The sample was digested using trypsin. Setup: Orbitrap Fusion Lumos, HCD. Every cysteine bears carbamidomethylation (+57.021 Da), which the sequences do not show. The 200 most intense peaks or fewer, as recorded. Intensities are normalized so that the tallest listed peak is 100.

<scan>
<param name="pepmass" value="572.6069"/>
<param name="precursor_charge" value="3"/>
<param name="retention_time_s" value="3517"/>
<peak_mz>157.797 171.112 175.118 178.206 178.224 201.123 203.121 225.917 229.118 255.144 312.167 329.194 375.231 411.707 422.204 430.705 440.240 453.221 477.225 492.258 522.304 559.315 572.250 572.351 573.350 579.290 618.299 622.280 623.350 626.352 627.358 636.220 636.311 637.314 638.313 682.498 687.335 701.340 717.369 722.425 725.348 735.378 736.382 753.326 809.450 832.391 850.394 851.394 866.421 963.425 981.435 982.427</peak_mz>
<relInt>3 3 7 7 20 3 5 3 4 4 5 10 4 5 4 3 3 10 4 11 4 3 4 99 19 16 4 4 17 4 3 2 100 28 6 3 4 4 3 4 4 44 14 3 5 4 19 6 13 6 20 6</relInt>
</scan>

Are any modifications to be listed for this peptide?
Yes. On the peptide: a diglycine remnant of ubiquitin on K3.

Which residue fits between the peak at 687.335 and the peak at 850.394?
Peak-to-peak difference 163.059; matches tyrosine (Y), residue mass 163.063.

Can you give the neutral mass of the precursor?
The m/z less the proton mass (1.00728), all multiplied by 3, is 1714.799 Da.

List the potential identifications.
IDK(+114.04)TDYMVGSYGPR (near certain)

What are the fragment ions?
175.118 is y1, 201.123 is a2, 229.118 is b2, 255.144 is y2-NH3, 312.167 is y3-NH3, 329.194 is y3, 492.258 is y4, 579.290 is y5, 618.299 is y6-H2O, 622.280 is internal-K(+114.04)TDY, 636.311 is y6, 637.314 is y6 isotope, 638.313 is y6 2nd isotope, 687.335 is b5, 717.369 is y7-H2O, 735.378 is y7, 736.382 is y7 isotope, 832.391 is b6-H2O, 850.394 is b6, 851.394 is b6 isotope, 866.421 is y8, 963.425 is b7-H2O, 981.435 is b7

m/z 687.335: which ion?
What appears at m/z 687.335 is b5, namely the first 5 residues (IDKTD), charge 1+.